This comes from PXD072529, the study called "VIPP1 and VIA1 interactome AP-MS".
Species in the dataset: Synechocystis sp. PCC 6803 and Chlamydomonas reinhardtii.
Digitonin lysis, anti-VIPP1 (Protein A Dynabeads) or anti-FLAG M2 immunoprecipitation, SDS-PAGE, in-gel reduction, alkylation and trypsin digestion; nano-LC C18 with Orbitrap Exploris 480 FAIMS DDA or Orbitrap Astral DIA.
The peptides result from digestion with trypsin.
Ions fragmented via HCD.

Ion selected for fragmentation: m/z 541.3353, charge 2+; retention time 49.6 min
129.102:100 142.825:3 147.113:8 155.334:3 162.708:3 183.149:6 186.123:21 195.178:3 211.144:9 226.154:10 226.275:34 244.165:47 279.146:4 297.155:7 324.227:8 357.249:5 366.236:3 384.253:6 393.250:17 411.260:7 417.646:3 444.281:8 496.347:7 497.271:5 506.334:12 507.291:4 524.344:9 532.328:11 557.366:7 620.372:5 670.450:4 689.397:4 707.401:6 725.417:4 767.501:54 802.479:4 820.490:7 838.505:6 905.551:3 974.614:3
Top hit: EGKPLISLPK (0.99)
Formula: C50H88N12O14 | Cleavages seen: 7 of 9 | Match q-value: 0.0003 | Protein's organism: Chlamydomonas reinhardtii | Measured neutral mass: 1080.656 Da | Order not fixed by the main ion series: E1-K3
Peaks accounted for:
129.102 100 y1-H2O
142.825 3 none
147.113 8 y1
155.334 3 none
162.708 3 none
183.149 6 int PL-CO
186.123 21 int GK
195.178 3 none
211.144 9 int PL
226.154 10 y2-H2O
226.275 34 none
244.165 47 y2
279.146 4 none
297.155 7 b3-H2O
324.227 8 int PLI
357.249 5 y3
366.236 3 none
384.253 6 y7++
393.250 17 none
411.260 7 int PLIS
417.646 3 none
444.281 8 y4
496.347 7 none
497.271 5 none
506.334 12 none
507.291 4 b5-H2O
524.344 9 int PLISL
532.328 11 parent-H2O++
557.366 7 y5
620.372 5 b6-H2O
670.450 4 y6
689.397 4 none
707.401 6 none
725.417 4 b7
767.501 54 y7
802.479 4 none
820.490 7 b8-H2O
838.505 6 b8
905.551 3 none
974.614 3 none